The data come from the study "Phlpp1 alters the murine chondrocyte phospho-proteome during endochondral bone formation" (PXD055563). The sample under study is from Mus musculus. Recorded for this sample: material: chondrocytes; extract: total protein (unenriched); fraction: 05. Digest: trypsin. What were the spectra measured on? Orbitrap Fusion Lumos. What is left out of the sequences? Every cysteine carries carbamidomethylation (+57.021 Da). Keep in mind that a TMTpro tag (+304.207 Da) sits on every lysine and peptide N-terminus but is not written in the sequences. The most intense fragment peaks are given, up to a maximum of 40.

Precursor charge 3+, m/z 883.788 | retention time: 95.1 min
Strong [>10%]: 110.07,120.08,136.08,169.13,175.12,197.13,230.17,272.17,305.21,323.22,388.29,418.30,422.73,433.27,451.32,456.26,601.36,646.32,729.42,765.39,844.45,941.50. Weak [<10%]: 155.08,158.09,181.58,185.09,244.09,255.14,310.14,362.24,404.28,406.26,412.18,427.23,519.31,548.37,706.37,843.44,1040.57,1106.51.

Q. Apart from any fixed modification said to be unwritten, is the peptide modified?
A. Nope.

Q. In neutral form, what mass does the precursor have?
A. In daltons, 2648.342, from (m/z − 1.00728) × 3.

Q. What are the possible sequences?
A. GAPAQDPVFTALAPEDPPDPSPR
Posterior probability: 99%

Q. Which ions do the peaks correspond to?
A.
  175.12 y1
  272.17 y2
  456.26 y4
  765.39 y7
  1106.51 y10
  362.24 b1
  433.27 b2
  601.36 b4
  729.42 b5
  844.45 b6
  941.50 b7
  1040.57 b8
  158.09 y1-NH3
  255.14 y2-NH3
  169.13 int. PV-CO
  185.09 int. PS
  197.13 int. PV
  244.09 int. QD
  310.14 int. DPP
  412.18 int. PAQD
  120.08 immonium F
  305.21 whole tag

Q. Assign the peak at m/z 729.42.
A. You are looking at b5 at m/z 729.42, which corresponds to the first 5 residues (GAPAQ), charge 1+.

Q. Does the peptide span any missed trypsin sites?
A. There are none.

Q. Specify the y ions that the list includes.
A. y1, y2, y4, y7 and y10.